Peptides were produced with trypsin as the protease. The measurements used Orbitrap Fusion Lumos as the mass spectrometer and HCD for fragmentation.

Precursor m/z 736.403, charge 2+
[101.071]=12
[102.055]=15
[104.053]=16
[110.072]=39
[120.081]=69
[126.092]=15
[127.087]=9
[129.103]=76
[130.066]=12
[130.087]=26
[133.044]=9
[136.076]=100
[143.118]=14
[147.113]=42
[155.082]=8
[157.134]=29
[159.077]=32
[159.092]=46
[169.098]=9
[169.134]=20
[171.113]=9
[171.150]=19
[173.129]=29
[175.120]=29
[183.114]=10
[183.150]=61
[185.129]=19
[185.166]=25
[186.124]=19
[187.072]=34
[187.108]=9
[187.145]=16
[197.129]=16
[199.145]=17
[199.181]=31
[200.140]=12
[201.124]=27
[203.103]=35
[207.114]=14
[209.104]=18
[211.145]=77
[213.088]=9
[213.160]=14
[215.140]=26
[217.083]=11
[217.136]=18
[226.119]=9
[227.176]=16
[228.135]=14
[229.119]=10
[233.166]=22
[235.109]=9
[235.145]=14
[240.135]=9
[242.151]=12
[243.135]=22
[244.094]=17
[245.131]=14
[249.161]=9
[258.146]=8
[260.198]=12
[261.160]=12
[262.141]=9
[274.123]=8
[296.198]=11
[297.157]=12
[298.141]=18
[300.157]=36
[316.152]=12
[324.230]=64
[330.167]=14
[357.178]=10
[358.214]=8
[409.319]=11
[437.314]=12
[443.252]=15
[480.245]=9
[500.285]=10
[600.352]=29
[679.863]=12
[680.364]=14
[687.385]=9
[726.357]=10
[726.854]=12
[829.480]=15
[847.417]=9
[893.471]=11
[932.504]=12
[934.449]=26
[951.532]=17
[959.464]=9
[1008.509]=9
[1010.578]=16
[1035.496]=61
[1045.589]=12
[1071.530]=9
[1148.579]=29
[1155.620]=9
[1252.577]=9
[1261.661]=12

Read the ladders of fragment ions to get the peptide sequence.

A precursor at m/z 736.403 with charge 2+ means a neutral mass of 1470.791 Da.

y series from the C-terminal end, starting value H2O + H+ (19.018):
y1 147.113: +128.095 = K
y2 260.198: +113.085 = L/I
y? 600.352: +340.154 = residues left unassigned
y? 687.385: +87.033 = S
y? 847.417: +160.032 = C(+57.02)
y? 934.449: +87.032 = S
y? 1035.496: +101.047 = T
y? 1148.579: +113.083 = L/I
y? 1261.661: +113.082 = L/I
Subtract the last y ion from the whole peptide (MH+): 210.14 = a gap that may be L/I + P (this step gives no order)

In the b series, reading runs from the N-terminus and begins at a proton (1.007):
b2 211.145: +210.138 = a gap that may be L/I + P (this step gives no order)
b3 324.230: +113.085 = L/I
b4 437.314: +113.084 = L/I

These singly charged ions give only part of the sequence: <gap 210.138>LLTSC[Carbamidomethyl]S<gap 340.154>LK. Any L could be I.

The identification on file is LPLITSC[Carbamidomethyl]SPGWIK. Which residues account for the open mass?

LP accounts for the 210.138 gap (calc. 210.137).
PGW accounts for the 340.154 gap (calc. 340.154).
Calculated mass 1470.790 Da; observed 1470.791 Da.

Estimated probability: 99%
Fragment ions: b_2 = 211.145 | y_1-H2O = 129.103 | b_3 = 324.230 | y_9 = 1035.496 | a_2 = 183.150 | imm W = 159.092 | y_1 = 147.113 | y_10 = 1148.579 | y_5 = 600.352 | y_8 = 934.449 | y_1-NH3 = 130.087 | y_12^2 13C = 680.364 | b_4 = 437.314 | y_11 = 1261.661 | y_12^2 = 679.863 | y_2 = 260.198 | a_4 = 409.319 | imm C(cam) = 133.044 | y_7 = 847.417 | y_6 = 687.385